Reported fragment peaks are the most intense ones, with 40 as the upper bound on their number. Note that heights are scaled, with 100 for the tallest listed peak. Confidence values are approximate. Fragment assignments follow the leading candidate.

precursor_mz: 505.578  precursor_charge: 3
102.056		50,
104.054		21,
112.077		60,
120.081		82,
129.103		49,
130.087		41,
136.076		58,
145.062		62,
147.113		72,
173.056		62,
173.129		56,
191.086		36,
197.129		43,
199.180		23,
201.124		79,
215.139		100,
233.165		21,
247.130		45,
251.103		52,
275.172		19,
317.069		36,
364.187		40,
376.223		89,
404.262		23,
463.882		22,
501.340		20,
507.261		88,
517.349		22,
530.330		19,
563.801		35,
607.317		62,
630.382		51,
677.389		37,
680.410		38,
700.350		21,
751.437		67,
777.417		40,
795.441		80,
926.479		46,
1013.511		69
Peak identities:
102.06: immonium E
104.05: immonium M
129.10: y1-H2O
130.09: y1-NH3
136.08: immonium Y
145.06: a2
147.11: y1
173.06: b2
173.13: int(SL-CO)
201.12: int(SL)
404.26: y3
507.26: y8++
517.35: y4
563.80: y9++
607.32: y10++
680.41: y5
700.35: y12++
795.44: y6
926.48: y7
1013.51: y8
Possible sequences:
1. N[+0.9840]GESLSMDYIRTK 99%
PTMs: deamidation on N1 | Chemical formula: C63H103N17O24S | Bonds covered: 11 of 12 | Source protein: Intermembrane lipid transfer protein VPS13A (VPS13A, Q96RL7) | Observed mass: 1513.712 Da | Stretches of unproven order: R11-T12

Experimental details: The sample derives from Homo sapiens. The digest was prepared with trypsin. Frag. method: HCD.